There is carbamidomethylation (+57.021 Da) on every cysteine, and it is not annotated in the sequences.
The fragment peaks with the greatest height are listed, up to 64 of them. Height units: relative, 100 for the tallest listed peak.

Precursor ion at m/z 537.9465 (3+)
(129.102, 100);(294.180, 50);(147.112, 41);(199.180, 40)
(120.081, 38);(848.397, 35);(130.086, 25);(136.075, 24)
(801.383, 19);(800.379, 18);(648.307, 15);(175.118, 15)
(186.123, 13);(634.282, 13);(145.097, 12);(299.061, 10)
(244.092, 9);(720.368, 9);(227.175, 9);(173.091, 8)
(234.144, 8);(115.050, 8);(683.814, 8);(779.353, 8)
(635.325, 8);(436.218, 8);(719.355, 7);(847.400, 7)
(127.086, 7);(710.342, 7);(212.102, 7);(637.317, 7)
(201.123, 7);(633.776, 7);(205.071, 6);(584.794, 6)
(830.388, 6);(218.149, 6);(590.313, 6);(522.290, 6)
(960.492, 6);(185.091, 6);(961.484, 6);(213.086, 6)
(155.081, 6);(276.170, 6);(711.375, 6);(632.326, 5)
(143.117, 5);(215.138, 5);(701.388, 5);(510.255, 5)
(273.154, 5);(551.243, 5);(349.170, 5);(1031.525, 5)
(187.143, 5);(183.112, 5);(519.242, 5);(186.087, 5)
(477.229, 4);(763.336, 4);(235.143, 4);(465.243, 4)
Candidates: {"ATGITHAIHGNFSGTK": "99%"}
Molecular formula: C70H110N22O22; Theoretical neutral mass: 1610.8165 Da; Backbone bonds with an ion: 8 of 15; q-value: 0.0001; Protein's organism: Sparus aurata; Stretches of unproven order: A1-T2, G3-I4, G10-T15
Assignments: 120.081 immonium F, 129.102 y1-H2O, 130.086 y1-NH3, 145.097 a2, 147.112 y1, 155.081 b2-H2O, 173.091 b2, 212.102 b3-H2O, 584.794 y11^2, 635.325 y12^2, 710.342 y7, 711.375 y14-H2O^2, 720.368 y14^2, 830.388 y8-NH3, 847.400 y8, 960.492 y9, 1031.525 y10
Likely also present: SGKYDLDFK (2+), giving 273.154 b3, 294.180 y2, 436.218 b4, 522.290 y4, 551.243 b5, 637.317 y5, 779.353 b7, 800.379 y6

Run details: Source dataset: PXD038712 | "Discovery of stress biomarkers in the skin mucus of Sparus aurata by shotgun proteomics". Material from Sparus aurata was analysed. Conditions of this sample: material: skin mucus; treatment: hypoxia. Protease for the digest: trypsin. Data acquired on Q Exactive.